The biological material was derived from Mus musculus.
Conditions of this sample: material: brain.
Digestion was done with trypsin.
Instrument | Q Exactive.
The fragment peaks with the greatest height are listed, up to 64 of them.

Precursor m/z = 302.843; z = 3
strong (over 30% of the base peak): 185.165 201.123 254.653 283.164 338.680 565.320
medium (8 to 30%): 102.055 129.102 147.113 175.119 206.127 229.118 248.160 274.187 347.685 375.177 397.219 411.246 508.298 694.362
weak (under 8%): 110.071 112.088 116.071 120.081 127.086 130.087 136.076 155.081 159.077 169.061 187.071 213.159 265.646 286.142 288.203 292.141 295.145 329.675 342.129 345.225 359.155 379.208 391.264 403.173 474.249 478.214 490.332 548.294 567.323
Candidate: LVEGPHVR (very strong, 99%)
Modified residues: none
Calculated mass: 905.5083 Da
Bonds covered: 7 of 7
From protein: Malonyl-CoA decarboxylase, mitochondrial (Mlycd, Q99J39)
Location: 168-175
Measured neutral mass: 905.507 Da
Order taken from the database: none
Peak identities: 102.06 E immonium | 110.07 H immonium | 112.09 R-NH3 immonium | 127.09 internal GP-CO | 155.08 internal GP | 159.08 internal EG-CO | 169.06 internal EG-H2O | 175.12 y1 | 185.17 a2 | 187.07 internal EG | 201.12 internal VE-CO | 206.13 y3²⁺ | 213.16 b2 | 229.12 internal VE | 254.65 y4²⁺ | 274.19 y2 | 283.16 y5²⁺ | 286.14 internal VEG | 292.14 internal GPH | 338.68 y6-H2O²⁺ | 347.69 y6²⁺ | 397.22 y7²⁺ | 411.25 y3 | 508.30 y4 | 548.29 y5-NH3 | 565.32 y5 | 694.36 y6